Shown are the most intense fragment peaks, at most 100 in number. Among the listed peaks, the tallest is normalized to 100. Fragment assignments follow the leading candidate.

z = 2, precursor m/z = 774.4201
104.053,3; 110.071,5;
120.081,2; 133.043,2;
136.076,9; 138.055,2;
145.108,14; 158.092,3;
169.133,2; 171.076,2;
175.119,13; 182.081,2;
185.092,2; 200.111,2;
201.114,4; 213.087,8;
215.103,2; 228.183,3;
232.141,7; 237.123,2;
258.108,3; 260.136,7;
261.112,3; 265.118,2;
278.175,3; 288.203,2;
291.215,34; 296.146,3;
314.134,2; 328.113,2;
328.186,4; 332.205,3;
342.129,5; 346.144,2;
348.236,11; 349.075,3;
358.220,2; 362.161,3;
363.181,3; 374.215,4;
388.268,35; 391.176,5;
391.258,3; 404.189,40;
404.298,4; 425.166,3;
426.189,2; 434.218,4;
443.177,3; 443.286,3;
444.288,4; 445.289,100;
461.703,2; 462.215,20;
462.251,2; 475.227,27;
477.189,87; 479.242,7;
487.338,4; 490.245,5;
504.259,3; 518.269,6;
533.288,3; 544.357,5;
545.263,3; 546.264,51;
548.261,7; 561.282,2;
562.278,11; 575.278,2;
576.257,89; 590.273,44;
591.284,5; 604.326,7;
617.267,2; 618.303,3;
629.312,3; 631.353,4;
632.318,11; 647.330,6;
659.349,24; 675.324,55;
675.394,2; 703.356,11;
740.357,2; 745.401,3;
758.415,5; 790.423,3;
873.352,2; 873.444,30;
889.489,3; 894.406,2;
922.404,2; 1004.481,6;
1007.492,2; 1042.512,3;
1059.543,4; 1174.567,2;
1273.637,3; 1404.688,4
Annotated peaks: 291.215 [y1 +K(+144.10)] | 348.236 [y2 +G] | 445.289 [y3 +P] | 544.357 [y4 +V] | 675.394 [y5 +M] | 790.423 [y6 +D] | 889.489 [y7 +V] | 232.141 [b1 +(+144.10)-S] | 404.189 [b3 +GD] | 475.227 [b4 +A] | 546.264 [b5 +A] | 659.349 [b6 +I] | 758.415 [b7 +V] | 873.444 [b8 +D] | 1004.481 [b9 +M] | 518.269 [a5] | 631.353 [a6] | 258.108 [internal DAA] | 328.186 [internal IVD] | 346.144 [internal VDM] | 104.053 [M immonium] | 145.108 [cleaved tag]
Putative IDs: {"(+144.10)-SGDAAIVDMVPGK(+144.10)": "99%"}
Molecular formula: C61[13C]6H114N16[15N]2O21S; Calculated monoisotopic mass: 1546.8269 Da; Precursor error: -0.8 ppm; Intensity explained: 39%; Bond coverage: 11 of 12; Protein match: Elongation factor 1-alpha 1 (Eef1a1, P10126); Position in protein: 396-408; Organism: Mus musculus; Neutral mass: 1546.826 Da

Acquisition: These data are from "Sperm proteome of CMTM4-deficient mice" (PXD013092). Sample: Mus musculus. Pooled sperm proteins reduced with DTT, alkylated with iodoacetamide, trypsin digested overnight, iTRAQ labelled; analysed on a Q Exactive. The sample: material: sperm; itraq mix: Cmtm4 knockout and wild type. Digestion protease: trypsin. The experiment used Q Exactive as its mass spectrometer.